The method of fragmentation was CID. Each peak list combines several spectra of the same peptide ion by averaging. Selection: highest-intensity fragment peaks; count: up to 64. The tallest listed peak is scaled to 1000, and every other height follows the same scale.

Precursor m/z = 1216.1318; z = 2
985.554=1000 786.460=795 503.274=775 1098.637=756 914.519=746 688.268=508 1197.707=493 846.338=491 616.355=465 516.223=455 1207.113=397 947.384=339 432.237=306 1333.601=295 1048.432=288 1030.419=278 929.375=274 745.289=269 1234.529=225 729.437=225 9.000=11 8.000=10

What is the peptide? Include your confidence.
TN[+0.9840]DLAGDGTTTSVVLAQGLIAEGVK
Certainty: secure, 99%

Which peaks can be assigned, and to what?
432.237 (y4); 503.274 (y5); 616.355 (y6); 729.437 (y7); 786.460 (y8); 914.519 (y9); 985.554 (y10); 1098.637 (y11); 1197.707 (y12); 516.223 (b5); 688.268 (b7); 745.289 (b8); 846.338 (b9); 947.384 (b10); 1048.432 (b11); 1234.529 (b13); 1333.601 (b14); 929.375 (b10-H2O); 1030.419 (b11-H2O); 1207.113 (precursor-H2O++)

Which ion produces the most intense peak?
You are looking at y10 at m/z 985.554, which corresponds to the last 10 residues (AQGLIAEGVK), charge 1+.

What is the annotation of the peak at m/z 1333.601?
Peak m/z 1333.601 -> b14: the first 14 residues (TNDLAGDGTTTSVV), charge 1+.

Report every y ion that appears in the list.
y4, y5, y6, y7, y8, y9, y10, y11 and y12.